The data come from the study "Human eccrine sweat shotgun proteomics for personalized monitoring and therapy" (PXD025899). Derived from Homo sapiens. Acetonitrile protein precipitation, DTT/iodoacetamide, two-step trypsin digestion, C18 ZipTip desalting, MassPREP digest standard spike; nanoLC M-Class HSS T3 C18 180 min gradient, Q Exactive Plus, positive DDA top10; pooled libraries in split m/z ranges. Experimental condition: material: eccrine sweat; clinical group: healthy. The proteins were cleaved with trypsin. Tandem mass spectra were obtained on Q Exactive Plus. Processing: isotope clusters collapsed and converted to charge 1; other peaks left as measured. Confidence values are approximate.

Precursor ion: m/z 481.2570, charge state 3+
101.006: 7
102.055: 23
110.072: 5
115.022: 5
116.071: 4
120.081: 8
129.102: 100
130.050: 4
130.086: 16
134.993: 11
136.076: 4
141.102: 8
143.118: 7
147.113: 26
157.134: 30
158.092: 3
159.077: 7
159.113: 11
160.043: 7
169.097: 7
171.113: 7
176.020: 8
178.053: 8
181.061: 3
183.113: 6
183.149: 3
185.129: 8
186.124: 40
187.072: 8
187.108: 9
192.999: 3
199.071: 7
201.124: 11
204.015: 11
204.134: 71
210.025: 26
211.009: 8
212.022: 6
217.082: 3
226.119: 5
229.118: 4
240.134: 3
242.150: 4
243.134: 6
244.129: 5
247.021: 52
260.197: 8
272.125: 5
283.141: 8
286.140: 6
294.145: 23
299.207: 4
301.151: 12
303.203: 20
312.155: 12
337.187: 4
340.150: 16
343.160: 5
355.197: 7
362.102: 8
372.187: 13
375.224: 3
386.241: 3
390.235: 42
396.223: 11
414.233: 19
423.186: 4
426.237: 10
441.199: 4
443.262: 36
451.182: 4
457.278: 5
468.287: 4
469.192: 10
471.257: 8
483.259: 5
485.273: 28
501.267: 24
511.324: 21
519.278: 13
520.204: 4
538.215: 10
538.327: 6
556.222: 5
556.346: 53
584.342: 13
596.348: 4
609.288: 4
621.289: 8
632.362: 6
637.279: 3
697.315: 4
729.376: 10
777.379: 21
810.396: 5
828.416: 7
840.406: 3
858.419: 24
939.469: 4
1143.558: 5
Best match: LGKDAVED[-18.0106]LESVGK - leaning, 75% or LGKDAVE[-18.0106]DLESVGK - doubtful, 10% or none of these - doubtful, 15%
The peaks do not settle the modification site.
Source protein: Dermcidin (DCD, P81605)
Location: 83-96
Taxon: Homo sapiens
Observed mass: 1440.749 Da
Interpreted peaks, taking the likeliest candidate: imm(E) at 102.055 | y1-H2O at 129.102 | y1-NH3 at 130.086 | b3-H2O++ at 141.102 | a2 at 143.118 | y1 at 147.113 | b2 at 171.113 | y2-H2O at 186.124 | y2-NH3 at 187.108 | y2 at 204.134 | int. SVG-H2O at 226.119 | int. SVG at 244.129 | int. DAV at 286.140 | b3 at 299.207 | int. GKD at 301.151 | y3 at 303.203 | int. ED[-18.0106]L at 340.150 | int. GKDA at 372.187 | a4 at 386.241 | y4 at 390.235 | b4-H2O at 396.223 | b4 at 414.233 | a5 at 457.278 | int. ED[-18.0106]LE at 469.192 | b5 at 485.273 | y5-H2O at 501.267 | y5 at 519.278 | a6 at 556.346 | b6 at 584.342 | y6 at 632.362 | y7 at 729.376 | b8 at 810.396 | y8-H2O at 840.406 | y8 at 858.419 | y11 at 1143.558